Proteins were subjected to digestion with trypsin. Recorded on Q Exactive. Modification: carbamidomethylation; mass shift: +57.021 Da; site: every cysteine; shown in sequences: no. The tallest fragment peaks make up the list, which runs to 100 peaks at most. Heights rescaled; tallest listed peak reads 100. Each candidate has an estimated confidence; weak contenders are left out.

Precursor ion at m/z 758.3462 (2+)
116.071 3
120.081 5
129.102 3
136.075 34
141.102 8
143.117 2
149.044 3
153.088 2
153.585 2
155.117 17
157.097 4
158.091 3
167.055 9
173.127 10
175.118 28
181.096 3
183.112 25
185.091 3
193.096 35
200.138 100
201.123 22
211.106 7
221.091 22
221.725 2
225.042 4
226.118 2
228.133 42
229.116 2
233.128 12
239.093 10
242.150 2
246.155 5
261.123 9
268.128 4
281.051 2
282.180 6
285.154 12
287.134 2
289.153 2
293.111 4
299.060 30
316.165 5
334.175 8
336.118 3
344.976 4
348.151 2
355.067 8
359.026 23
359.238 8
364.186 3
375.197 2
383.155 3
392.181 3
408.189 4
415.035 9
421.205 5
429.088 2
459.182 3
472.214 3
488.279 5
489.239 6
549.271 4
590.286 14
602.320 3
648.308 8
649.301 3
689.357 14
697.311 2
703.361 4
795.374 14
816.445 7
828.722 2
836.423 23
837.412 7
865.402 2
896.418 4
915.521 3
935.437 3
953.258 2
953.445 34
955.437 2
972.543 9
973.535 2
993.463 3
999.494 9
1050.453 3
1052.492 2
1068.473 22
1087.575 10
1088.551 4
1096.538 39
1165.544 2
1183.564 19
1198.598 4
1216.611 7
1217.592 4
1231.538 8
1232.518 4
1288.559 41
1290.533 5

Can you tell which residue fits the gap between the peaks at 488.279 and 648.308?
The interval measures 160.029 and matches cysteine (C) with carbamidomethylation, residue mass 160.031.

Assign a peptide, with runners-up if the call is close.
NIGYDGTFCELAR
Confidence in the match: 99%
Alternative assignments: -

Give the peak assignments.
120.081: Imm-F | 136.075: Imm-Y | 158.091: y1-NH3 | 175.118: y1 | 200.138: a2 | 211.106: b2-NH3 | 228.133: b2 | 246.155: y2 | 268.128: b3-NH3 | 285.154: b3 | 336.118: int. GYD | 359.238: y3 | 488.279: y4 | 648.308: y5 | 795.374: y6 | 896.418: y7 | 935.437: y8-H2O | 953.445: y8 | 1050.453: y9-H2O | 1068.473: y9 | 1231.538: y10 | 1288.559: y11
Probably mixed in: GYISPYFVTNAER (2+), giving 221.091: b2 | 334.175: b3 | 375.197: y3 | 421.205: b4 | 489.239: y4 | 590.286: y5 | 689.357: y6 | 836.423: y7 | 1096.538: y9 | 1183.564: y10